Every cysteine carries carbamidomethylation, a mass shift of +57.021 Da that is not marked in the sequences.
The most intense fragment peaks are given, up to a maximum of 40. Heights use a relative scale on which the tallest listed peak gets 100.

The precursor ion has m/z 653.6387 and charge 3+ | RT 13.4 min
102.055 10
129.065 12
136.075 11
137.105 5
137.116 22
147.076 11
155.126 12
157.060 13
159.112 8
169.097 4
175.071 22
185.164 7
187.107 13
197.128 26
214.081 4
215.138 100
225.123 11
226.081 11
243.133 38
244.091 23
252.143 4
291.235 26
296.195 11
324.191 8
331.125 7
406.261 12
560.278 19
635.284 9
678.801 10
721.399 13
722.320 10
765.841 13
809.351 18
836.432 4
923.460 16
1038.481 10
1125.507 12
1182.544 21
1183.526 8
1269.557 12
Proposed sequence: ELVSSSSSGSDSDSEVDK[Label:13C(6)15N(2)]K[Label:13C(6)15N(2)]
Probability: 0.99
Lower-ranked matches: none found
Mods: a heavy SILAC label on K18 and a heavy SILAC label on K19
Cleavages seen: 15 of 18
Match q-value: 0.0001
Organism: Homo sapiens
Measured neutral mass: 1957.894 Da
Fragment matches: y1 +K[Label:13C(6)15N(2)] = 155.126, y2 +K[Label:13C(6)15N(2)] = 291.235, y3 +D = 406.261, y6 +SEV = 721.399, y7 +D = 836.432, y8 +S = 923.460, y9 +D = 1038.481, y10 +S = 1125.507, y11 +G = 1182.544, y12 +S = 1269.557, y12^2+ = 635.284, y13^2+ +S = 678.801, y14^2+ +S = 722.320, y15^2+ +S = 765.841, y16^2+ +S = 809.351, b2 +EL = 243.133, y1-H2O = 137.116, b2-H2O = 225.123, b3-H2O = 324.191, a1 = 102.055, a2 = 215.138, int SS-CO = 147.076, int SS-H2O = 157.060, int VS-CO = 159.112, int VS-H2O = 169.097, int SS = 175.071, int VS = 187.107, int DK[Label:13C(6)15N(2)] = 252.143

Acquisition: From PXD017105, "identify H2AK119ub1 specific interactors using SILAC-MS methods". organism=Homo sapiens. The sample: strain: HEK293T; material: nuclear extract pull-down; extract: mononucleosome pull-down, in-gel digest; bait: H2AK119ub1 mononucleosome and unmodified H2A mononucleosome mixed. Digestion: trypsin. Tandem mass spectra were obtained on Q Exactive by means of HCD fragmentation.